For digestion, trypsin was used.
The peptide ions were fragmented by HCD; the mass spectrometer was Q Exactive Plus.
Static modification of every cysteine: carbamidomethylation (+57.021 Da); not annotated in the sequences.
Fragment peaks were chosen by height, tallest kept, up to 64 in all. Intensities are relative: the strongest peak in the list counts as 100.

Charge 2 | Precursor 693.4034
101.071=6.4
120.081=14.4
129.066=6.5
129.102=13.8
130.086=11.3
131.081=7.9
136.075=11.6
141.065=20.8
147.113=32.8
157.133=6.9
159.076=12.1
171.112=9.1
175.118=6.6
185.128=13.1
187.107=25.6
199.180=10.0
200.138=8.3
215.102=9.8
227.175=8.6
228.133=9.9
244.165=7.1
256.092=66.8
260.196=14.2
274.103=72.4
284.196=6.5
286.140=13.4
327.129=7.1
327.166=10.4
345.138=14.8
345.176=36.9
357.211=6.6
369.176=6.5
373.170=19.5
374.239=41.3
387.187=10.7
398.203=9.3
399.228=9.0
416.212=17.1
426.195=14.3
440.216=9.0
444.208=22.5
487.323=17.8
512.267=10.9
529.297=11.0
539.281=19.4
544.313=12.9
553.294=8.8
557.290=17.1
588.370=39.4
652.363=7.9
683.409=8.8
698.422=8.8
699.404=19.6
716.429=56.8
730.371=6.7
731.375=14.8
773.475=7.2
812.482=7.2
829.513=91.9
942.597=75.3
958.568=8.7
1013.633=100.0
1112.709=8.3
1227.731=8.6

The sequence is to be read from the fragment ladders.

The precursor ion (m/z 693.4034, charge 2+) has a neutral mass of 1384.792 Da.

y series, reading in from the C-terminus, initial value water plus a proton (19.018):
y1 147.113: +128.095 = K
y2 260.196: +113.083 = L/I
y3 374.239: +114.043 = N
y4 487.323: +113.084 = L/I
y5 588.370: +101.047 = T
y6 716.429: +128.059 = Q
y7 829.513: +113.084 = L/I
y8 942.597: +113.084 = L/I
y9 1013.633: +71.036 = A
y10 1112.709: +99.076 = V
y11 1227.731: +115.022 = D
Last y -> MH+ (whole peptide): 158.07 = maybe A + S, or G + T; order not shown

Reading the b ions from the N-terminus, with a proton (1.007) as the start:
b2 159.076: +158.069 = maybe A + S, or G + T; order not shown
b3 274.103: +115.027 = D
b4 373.170: +99.067 = V
b5 444.208: +71.038 = A
b6 557.290: +113.082 = L/I

What the steps support is [158.069 Da]DVALLQTLNLK; they leave the rest open. Any L could be I.

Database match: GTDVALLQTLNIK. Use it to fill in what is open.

GT weighs 158.069, for the gap of 158.069.
Whole peptide: calculated 1384.793 Da, measured 1384.792.

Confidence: 99%
Assignments: 1013.633 [y9], 829.513 [y7], 942.597 [y8], 274.103 [b3], 256.092 [b3-H2O], 716.429 [y6], 374.239 [y3], 588.370 [y5], 345.176 [a4], 147.113 [y1], 187.107 [internal-DV-CO], 444.208 [b5], 141.065 [b2-H2O], 699.404 [y6-NH3], 373.170 [b4], 539.281 [b6-H2O], 487.323 [y4], 557.290 [b6], 416.212 [a5], 426.195 [b5-H2O], 260.196 [y2], 129.102 [y1-H2O], 286.140 [internal-DVA], 185.128 [internal-AL], 159.076 [b2], 130.086 [y1-NH3], 529.297 [a6], 387.187 [internal-TDVA], 199.180 [internal-LL-CO], 228.133 [internal-LN], 215.102 [internal-DV], 171.112 [internal-VA], 698.422 [y6-H2O], 1227.731 [y11], 227.175 [internal-LL], 1112.709 [y10], 200.138 [internal-LN-CO], 652.363 [b7-H2O], 131.081 [a2], 812.482 [y7-NH3], 157.133 [internal-AL-CO], 357.211 [y3-NH3], 284.196 [internal-VAL], 101.071 [Q immonium]